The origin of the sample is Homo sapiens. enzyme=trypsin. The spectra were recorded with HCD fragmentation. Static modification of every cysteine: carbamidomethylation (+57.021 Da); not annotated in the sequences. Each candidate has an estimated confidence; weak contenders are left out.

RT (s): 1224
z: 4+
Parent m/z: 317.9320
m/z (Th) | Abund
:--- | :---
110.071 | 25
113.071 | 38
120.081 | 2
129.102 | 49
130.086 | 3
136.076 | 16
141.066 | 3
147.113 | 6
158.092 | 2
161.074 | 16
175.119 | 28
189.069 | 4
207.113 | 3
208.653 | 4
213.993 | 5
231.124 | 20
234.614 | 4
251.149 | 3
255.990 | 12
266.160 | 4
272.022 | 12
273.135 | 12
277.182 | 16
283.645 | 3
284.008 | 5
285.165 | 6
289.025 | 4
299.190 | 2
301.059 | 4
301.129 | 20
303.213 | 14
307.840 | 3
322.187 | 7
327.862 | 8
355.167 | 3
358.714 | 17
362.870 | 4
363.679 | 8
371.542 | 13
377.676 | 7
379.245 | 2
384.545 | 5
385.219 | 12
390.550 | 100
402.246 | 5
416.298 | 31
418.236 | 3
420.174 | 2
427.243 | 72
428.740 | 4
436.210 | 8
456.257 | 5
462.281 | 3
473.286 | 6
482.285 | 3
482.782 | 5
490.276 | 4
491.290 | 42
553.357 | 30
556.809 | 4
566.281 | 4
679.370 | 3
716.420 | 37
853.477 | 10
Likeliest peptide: VGMKHYHLKR
Reliability: high
PTMs: none
Chemical formula: C57H93N19O12S
Calculated monoisotopic mass: 1267.6972 Da
Share of listed intensity explained: 73%
Protein: Large ribosomal subunit protein uL15 (RPL27A, P46776)
Assigned peaks: 390.550: y9^3+; 427.243: y6^2+; 129.102: a2; 491.290: y7^2+; 716.420: y5; 416.298: y3; 553.357: y4; 175.119: y1; 110.071: immonium H; 301.129: HY internal; 358.714: y5^2+; 161.074: GM-CO internal; 277.182: y4^2+; 136.076: immonium Y; 303.213: y2; 371.542: y8^3+; 273.135: HY-CO internal; 853.477: y6; 327.862: y7^3+; 285.165: y6^3+; 482.782: y7-NH3^2+; 208.653: y3^2+; 266.160: KH internal; 566.281: KHYH internal; 189.069: GM internal; 556.809: y8^2+; 251.149: HL internal; 379.245: HLK internal; 158.092: y1-NH3